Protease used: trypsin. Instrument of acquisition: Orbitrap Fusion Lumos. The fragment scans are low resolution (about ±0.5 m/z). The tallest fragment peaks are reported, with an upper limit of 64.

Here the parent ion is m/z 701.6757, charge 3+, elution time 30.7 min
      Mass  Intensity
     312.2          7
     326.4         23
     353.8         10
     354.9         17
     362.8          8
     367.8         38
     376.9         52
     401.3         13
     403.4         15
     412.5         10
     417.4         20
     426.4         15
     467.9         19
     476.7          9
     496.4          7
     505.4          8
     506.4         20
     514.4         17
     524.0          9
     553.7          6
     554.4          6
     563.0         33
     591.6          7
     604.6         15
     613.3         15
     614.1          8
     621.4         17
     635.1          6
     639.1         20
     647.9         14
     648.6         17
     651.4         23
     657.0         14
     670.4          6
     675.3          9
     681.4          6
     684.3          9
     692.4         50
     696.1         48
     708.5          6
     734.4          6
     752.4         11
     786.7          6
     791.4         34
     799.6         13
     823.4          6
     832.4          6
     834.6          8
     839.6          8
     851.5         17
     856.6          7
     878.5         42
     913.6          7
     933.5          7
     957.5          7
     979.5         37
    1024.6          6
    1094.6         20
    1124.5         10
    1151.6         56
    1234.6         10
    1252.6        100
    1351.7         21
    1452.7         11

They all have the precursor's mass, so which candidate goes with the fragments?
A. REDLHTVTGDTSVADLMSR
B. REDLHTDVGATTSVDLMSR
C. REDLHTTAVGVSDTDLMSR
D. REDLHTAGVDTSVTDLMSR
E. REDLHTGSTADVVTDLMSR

REDLHTVTGDTSVADLMSR, listed as A.

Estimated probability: 99%
Explained peaks:
m/z 326.4: b5++
m/z 376.9: b6++
m/z 401.3: b3
m/z 426.4: b7++
m/z 476.7: b8++
m/z 505.4: b9++
m/z 506.4: y4
m/z 514.4: b4
m/z 563.0: b10++
m/z 604.6: b11-H2O++
m/z 613.3: b11++
m/z 621.4: y5
m/z 647.9: b12-H2O++
m/z 651.4: b5
m/z 657.0: b12++
m/z 675.3: y6-NH3
m/z 692.4: y6
m/z 696.1: parent-H2O+++
m/z 734.4: b6-H2O
m/z 752.4: b6
m/z 786.7: y15-H2O++
m/z 791.4: y7
m/z 799.6: b15++
m/z 823.4: a7
m/z 834.6: b7-NH3
m/z 851.5: b7
m/z 878.5: y8
m/z 979.5: y9
m/z 1094.6: y10
m/z 1124.5: b10
m/z 1151.6: y11
m/z 1234.6: y12-H2O
m/z 1252.6: y12
m/z 1351.7: y13
m/z 1452.7: y14